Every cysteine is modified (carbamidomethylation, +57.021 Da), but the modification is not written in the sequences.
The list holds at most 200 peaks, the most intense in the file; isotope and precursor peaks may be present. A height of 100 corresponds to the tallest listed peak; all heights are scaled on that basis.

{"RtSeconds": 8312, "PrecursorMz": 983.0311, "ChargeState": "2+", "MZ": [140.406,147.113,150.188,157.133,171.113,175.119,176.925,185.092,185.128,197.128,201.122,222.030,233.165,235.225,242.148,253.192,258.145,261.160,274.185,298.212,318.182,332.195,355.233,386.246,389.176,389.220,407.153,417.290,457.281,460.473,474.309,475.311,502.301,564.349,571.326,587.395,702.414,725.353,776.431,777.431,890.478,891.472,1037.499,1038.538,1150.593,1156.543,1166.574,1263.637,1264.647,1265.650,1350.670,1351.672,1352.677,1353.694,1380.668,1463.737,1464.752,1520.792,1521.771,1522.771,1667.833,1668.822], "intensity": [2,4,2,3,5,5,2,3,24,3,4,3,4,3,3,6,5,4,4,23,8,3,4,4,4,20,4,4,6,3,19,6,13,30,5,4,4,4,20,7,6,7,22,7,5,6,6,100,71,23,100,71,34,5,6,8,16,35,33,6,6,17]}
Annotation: y_1 at 175.119 | y_4 at 564.349 | y_6 at 776.431 | y_7 at 890.478 | y_9 at 1166.574 | y_10 at 1263.637 | y_11 at 1350.670 | y_12 at 1463.737 | y_13 at 1520.792 | y_14 at 1667.833 | b_2 at 185.128 | b_3 at 298.212 | b_5 at 502.301 | b_7 at 702.414 | a_2 at 157.133 | a_5 at 474.309 | int GI at 171.113 | int SP at 185.092 | int IS at 201.122 | int LF-CO at 233.165 | int GIS at 258.145 | int LF at 261.160 | int LFG at 318.182 | int ALF at 332.195 | int ALFG at 389.220 | a_5 iso1 at 475.311 | y_6 iso1 at 777.431 | y_10 iso1 at 1264.647 | y_10 iso2 at 1265.650 | y_11 iso1 at 1351.672 | y_11 iso2 at 1352.677
Shortlist: {"LALFGISPEFNPDLLYR": "99%"}
Molecular formula: C94H141N21O25; Monoisotopic mass: 1964.0407 Da; Matched intensity: 77%; Backbone bonds with an ion: 11 of 16; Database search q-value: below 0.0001; From protein: Uncharacterized protein (Bd3026, Q6MIW9); Protein positions: 161-177; Neutral mass: 1964.048 Da; Order taken from the database: L1-A2, E9-F10, P12-D13, L14-Y16

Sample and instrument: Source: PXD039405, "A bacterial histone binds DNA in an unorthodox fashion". Recorded for this sample: organism: Bdellovibrio bacteriovorus; material: cells; extract: whole cell extract; method: Q Exactive, HCD, 120 min gradient. Digestion was done with trypsin. Acquired with HCD fragmentation.